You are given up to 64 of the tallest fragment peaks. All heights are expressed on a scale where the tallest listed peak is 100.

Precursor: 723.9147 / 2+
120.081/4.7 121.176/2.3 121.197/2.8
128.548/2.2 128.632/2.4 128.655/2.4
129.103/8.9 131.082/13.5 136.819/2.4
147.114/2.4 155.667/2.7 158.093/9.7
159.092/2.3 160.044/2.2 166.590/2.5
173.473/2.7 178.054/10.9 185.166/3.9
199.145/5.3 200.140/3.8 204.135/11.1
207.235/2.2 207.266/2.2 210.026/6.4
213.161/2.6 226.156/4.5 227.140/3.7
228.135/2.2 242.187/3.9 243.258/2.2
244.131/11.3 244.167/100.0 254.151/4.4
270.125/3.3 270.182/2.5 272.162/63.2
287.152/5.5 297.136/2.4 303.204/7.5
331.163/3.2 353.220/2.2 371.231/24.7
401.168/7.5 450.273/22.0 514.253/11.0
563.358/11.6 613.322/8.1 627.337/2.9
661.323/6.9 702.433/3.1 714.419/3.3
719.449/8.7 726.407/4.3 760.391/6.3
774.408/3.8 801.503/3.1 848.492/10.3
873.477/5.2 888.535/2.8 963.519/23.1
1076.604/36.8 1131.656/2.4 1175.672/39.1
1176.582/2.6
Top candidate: [Carbamidomethyl]-TLVIDEGVIFVGK
Confidence: 50%
Neutral mass: 1445.815 Da
Fragment matches:
147.114 → y1 +K
204.135 → y2 +G
303.204 → y3 +V
450.273 → y4 +F
563.358 → y5 +I
719.449 → y7 +GV
848.492 → y8 +E
963.519 → y9 +D
1076.604 → y10 +I
1175.672 → y11 +V
272.162 → b2 +[Carbamidomethyl]-TL
371.231 → b3 +V
129.103 → y1-H2O
254.151 → b2-H2O
353.220 → b3-H2O
131.082 → a1
244.167 → a2
185.166 → LV-CO internal
213.161 → LV internal
270.182 → GVI internal
401.168 → DEGV internal
120.081 → imm. F

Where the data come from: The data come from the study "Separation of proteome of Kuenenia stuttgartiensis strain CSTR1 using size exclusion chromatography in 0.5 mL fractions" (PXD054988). The sample comes from Candidatus Kuenenia stuttgartensis. Experimental condition: run type: fraction series; strain: CSTR1; material: cell extract; extract: size exclusion fraction F3 (0.5 mL); fraction: F3. The protease here was trypsin. Tandem mass spectra were obtained on Orbitrap Fusion by means of HCD fragmentation.